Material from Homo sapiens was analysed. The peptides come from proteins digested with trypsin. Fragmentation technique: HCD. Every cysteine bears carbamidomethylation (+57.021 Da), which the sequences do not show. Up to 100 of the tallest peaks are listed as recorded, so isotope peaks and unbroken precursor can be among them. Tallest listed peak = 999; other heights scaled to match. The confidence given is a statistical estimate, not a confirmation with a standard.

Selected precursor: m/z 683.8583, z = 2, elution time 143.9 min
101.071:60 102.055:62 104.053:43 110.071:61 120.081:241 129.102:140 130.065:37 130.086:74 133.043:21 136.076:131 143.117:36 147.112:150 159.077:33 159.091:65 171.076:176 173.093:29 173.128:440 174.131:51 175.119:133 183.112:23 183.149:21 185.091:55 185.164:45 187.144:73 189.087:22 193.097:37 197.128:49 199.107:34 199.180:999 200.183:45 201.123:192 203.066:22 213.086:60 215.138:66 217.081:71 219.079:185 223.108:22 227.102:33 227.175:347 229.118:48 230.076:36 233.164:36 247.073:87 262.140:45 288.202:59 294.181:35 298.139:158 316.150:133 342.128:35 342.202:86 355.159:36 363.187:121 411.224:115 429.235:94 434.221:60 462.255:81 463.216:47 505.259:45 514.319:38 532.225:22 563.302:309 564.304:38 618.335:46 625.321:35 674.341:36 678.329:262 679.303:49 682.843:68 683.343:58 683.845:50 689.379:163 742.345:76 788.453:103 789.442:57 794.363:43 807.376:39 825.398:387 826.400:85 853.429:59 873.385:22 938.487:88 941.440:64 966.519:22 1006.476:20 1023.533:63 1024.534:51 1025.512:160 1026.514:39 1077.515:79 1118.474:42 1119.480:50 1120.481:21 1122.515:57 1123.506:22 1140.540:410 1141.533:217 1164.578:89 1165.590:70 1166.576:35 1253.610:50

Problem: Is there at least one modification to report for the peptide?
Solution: Yes, specifically deamidation on N7.

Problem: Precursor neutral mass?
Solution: The calculation (m/z − 1.00728) × 2 returns 1365.702 Da.

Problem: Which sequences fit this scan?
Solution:
  IIDSLFN[Deamidated]TVTDK (prob. 0.99)

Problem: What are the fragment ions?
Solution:
mz,ion
147.112,y_1 +K
262.140,y_2 +D
363.187,y_3 +T
462.255,y_4 +V
563.302,y_5 +T
678.329,y_6 +N[Deamidated]
825.398,y_7 +F
938.487,y_8 +L
1025.512,y_9 +S
1140.540,y_10 +D
227.175,b_2 +II
342.202,b_3 +D
429.235,b_4 +S
689.379,b_6 +LF
129.102,y_1-H2O
130.086,y_1-NH3
411.224,b_4-H2O
199.180,a_2
173.128,int(SL-CO)
183.112,int(SL-H2O)
189.087,int(N[Deamidated]T-CO)
201.123,int(SL)
203.066,int(DS)
217.081,int(N[Deamidated]T)
229.118,int(ID)
298.139,int(IDS-H2O)
316.150,int(IDS)
463.216,int(DSLF)
120.081,F immonium
174.131,int(SL-CO)+i
200.183,a_2+i
564.304,y_5+i
826.400,y_7+i
1026.514,y_9+i